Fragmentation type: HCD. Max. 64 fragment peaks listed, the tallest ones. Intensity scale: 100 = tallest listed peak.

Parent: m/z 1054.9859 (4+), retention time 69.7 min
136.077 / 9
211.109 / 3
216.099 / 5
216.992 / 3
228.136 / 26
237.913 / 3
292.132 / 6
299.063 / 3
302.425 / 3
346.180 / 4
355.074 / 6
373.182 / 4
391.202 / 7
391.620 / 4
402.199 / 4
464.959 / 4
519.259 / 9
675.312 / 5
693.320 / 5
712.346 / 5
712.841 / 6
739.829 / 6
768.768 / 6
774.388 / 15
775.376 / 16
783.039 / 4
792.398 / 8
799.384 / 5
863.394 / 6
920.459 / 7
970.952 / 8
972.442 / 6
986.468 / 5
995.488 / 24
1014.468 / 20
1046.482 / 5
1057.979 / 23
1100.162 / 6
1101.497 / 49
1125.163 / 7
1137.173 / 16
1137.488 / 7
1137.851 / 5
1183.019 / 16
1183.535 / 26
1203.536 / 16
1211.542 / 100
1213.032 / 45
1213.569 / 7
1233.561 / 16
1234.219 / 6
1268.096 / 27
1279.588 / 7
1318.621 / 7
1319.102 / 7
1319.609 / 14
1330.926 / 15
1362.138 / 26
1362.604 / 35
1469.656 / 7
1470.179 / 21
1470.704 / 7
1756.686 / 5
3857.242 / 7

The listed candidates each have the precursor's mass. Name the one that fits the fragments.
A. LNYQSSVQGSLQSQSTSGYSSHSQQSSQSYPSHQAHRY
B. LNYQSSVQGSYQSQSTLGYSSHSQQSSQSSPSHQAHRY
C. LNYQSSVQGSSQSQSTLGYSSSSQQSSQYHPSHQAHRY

C, namely LNYQSSVQGSSQSQSTLGYSSSSQQSSQYHPSHQAHRY. Matched b and y ion counts: 13 for A, 8 for B and 21 for C.

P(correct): 0.99
Ions assigned: 136.077 (imm. Y), 211.109 (b2-NH3), 216.099 (internal-QS), 228.136 (b2), 292.132 (internal-YQ), 373.182 (b3-H2O), 391.202 (b3), 402.199 (internal-QSSV), 519.259 (b4), 675.312 (b6-H2O), 693.320 (b6), 712.346 (y11^2+), 712.841 (y11^2+ isotope), 774.388 (b7-H2O), 775.376 (b7-NH3), 792.398 (b7), 799.384 (y13^2+), 863.394 (y14^2+), 920.459 (b8), 970.952 (y16^2+), 995.488 (y8), 1014.468 (y17^2+), 1046.482 (b10-H2O), 1057.979 (y18^2+), 1101.497 (y19^2+), 1183.019 (y20^2+), 1211.542 (y21^2+), 1233.561 (y34^3+), 1268.096 (y22^2+), 1279.588 (b12), 1318.621 (y23^2+), 1362.138 (y24^2+), 1469.656 (y26^2+)